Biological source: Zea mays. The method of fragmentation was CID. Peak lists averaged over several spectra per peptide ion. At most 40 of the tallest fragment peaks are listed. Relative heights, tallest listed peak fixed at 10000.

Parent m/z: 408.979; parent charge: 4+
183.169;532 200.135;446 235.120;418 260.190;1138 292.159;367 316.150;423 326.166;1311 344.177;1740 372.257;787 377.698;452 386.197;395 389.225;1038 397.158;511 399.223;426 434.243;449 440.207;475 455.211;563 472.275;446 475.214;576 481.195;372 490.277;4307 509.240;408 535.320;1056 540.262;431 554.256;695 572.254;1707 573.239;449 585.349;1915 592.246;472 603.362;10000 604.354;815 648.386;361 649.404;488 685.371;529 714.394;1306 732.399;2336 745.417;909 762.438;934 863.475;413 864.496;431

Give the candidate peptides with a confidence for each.
KQEEGVVTNLYKPK
Estimated probability: 99%

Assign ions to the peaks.
y3+: 372.257
y4+: 535.320
y5+: 648.386
y6+: 762.438
y7+: 863.475
b3+: 386.197
b5+: 572.254
y6-NH3+: 745.417
b5-H2O+: 554.256

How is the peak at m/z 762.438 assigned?
m/z 762.438 is labelled y6+, which refers to the last 6 residues (NLYKPK), charge 1+.